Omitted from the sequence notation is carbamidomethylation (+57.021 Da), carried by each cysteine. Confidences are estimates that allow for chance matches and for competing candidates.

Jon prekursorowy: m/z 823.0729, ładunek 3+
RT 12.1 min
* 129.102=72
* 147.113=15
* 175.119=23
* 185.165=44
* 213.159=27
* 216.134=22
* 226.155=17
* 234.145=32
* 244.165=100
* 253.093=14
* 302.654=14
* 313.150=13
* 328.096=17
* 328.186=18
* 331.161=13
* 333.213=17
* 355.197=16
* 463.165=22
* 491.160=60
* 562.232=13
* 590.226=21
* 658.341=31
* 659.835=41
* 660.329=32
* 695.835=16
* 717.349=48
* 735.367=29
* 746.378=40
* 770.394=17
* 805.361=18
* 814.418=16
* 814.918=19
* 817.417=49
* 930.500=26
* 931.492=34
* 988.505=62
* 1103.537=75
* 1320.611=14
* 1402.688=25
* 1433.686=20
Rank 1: VKADRDESSPYAAM(+15.99)LASQDVAAR
Probability correct: 0.90
Lower-ranked matches: none
Error: +6.5 ppm
Intensity explained: 13%
Bonds covered: 5 of 22
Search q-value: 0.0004
Neutral mass: 2466.197 Da
Explained peaks: 175.12 = y1 | 695.84 = b13^2 | 746.38 = y7 | 817.42 = y8 | 930.50 = y9

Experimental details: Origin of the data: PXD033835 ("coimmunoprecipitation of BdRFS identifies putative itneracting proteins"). The origin of the sample is Brachypodium distachyon. The sample: material: leaf; health: healthy; extract: co-immunoprecipitation eluate, in-gel trypsin digest. The protease used was trypsin. Instrument: Q Exactive HF; fragmentation: HCD.